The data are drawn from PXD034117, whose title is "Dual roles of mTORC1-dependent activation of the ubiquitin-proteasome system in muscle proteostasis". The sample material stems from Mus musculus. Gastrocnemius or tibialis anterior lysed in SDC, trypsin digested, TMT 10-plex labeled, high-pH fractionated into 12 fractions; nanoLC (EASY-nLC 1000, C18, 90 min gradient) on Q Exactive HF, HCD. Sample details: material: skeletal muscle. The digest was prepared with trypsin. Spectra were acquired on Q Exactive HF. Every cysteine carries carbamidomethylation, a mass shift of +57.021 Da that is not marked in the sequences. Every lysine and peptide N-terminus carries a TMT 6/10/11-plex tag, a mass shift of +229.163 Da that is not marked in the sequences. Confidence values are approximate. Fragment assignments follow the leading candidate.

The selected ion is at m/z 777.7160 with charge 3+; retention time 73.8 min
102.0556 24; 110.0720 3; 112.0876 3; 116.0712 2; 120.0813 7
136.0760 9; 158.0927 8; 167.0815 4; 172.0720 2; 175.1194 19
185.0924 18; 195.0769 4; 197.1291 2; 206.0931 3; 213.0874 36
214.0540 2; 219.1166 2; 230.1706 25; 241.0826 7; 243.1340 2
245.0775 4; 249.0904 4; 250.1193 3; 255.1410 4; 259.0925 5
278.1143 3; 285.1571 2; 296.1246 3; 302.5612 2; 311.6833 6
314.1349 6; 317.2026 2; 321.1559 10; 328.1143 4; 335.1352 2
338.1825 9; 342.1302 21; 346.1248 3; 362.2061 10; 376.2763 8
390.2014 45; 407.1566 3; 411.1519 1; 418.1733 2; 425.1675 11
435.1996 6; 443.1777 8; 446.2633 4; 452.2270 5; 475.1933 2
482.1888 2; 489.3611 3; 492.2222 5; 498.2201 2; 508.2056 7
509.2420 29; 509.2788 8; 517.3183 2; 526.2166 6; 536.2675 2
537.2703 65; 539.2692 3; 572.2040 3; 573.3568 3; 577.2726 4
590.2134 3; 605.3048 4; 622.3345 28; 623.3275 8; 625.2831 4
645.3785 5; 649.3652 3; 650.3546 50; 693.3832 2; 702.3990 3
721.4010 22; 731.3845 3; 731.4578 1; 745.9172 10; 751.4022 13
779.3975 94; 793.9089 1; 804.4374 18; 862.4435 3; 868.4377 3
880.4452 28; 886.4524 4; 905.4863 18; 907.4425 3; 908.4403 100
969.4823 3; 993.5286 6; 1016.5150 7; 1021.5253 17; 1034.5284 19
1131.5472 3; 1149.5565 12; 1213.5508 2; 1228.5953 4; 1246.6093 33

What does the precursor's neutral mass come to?
M = (m/z − 1.00728) × 3 = 2330.126 Da.

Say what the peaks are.
y1 +R 175.1194, y2 +Y 338.1825, y3 +N 452.2270, y5 +IG 622.3345, y6 +V 721.4010, y7 +M(+15.99) 868.4377, y8 +T 969.4823, y10 +DE 1213.5508, b1 +C 390.2014, b2 +F 537.2703, b3 +I 650.3546, b4 +E 779.3975, b5 +E 908.4403, b6 +I 1021.5253, y1-NH3 158.0927, y2-NH3 321.1559, y3-NH3 435.1996, y4-NH3 492.2222, y5-NH3 605.3048, y7-CH4SO 804.4374, y8-CH4SO 905.4863, y9-CH4SO 1034.5284, y10-CH4SO 1149.5565, y11-CH4SO 1246.6093, a1 362.2061, a2 509.2788, a4 751.4022, a5 880.4452, a6 993.5286, int GN 172.0720, int PD-CO 185.0924, int PD 213.0874, int EE-H2O 241.0826, int IE 243.1340, int DE 245.0775, int TM(+15.99) 249.0904, int NY-CO 250.1193, int EE 259.0925, int NY 278.1143, int IGN 285.1571, int DET-H2O 328.1143, int GNY 335.1352, int PDE 342.1302, int DET 346.1248, int PDET 443.1777, int PDETM(+15.99) 590.2134, imm. E 102.0556, imm. R-NH3 112.0876, imm. F 120.0813, imm. Y 136.0760, tag ion 230.1706

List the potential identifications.
CFIEEIPDETM(+15.99)VIGNYR 0.99

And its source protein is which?
Transmembrane emp24 domain-containing protein 4 (Tmed4, Q8R1V4), residues 41 to 57; it is shared, with other genes numbering 1.

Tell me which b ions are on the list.
b1, b2, b3, b4, b5 and b6.

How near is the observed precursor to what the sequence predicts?
Calculated m/z 777.7115 implies an error of +5.8 ppm.